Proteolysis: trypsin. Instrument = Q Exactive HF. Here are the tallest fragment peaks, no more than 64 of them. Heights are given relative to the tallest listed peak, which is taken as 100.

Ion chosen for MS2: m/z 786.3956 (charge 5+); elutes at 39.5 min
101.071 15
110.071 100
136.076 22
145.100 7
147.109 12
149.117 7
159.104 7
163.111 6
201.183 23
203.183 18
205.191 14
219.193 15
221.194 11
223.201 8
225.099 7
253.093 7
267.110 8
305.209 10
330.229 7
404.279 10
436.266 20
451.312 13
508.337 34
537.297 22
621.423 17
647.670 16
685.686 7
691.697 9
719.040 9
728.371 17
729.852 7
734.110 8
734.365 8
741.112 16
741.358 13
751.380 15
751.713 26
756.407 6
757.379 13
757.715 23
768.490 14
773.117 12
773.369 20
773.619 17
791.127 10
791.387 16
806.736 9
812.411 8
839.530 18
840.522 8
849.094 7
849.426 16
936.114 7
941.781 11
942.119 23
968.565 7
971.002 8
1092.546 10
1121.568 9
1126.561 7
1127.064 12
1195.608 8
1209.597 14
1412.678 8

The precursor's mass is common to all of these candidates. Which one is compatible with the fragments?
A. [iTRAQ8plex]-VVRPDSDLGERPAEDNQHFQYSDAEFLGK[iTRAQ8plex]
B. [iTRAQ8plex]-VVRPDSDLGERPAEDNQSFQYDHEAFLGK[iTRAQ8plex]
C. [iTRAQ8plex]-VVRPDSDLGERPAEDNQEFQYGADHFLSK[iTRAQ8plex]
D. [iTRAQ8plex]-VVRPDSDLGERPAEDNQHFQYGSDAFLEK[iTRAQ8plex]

[iTRAQ8plex]-VVRPDSDLGERPAEDNQSFQYDHEAFLGK[iTRAQ8plex], labeled B. Matches (b and y ions) = 13 for A, 18 for B, 9 for C and 10 for D.

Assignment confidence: confident
Fragment annotation: 451.312: y1 +K[iTRAQ8plex], 508.337: y2 +G, 621.423: y3 +L, 768.490: y4 +F, 839.530: y5 +A, 968.565: y6 +E, 756.407: y10++, 404.279: b1 +[iTRAQ8plex]-V, 330.229: b3++ +VR, 436.266: b5++ +PD, 537.297: b7++ +SD, 971.002: b15++, 647.670: b15+++, 685.686: b16+++ +N, 728.371: b17+++ +Q, 757.379: b18+++ +S, 849.094: b20+++ +FQ, 941.781: b22+++ +YD, 1126.561: b18-H2O++, 1127.064: b18-NH3++, 225.099: int. DH-CO, 253.093: int. DH, 267.110: int. HE, 101.071: immonium Q, 110.071: immonium H, 136.076: immonium Y, 757.715: b18+++ isotope, 849.426: b20+++ isotope, 942.119: b22+++ isotope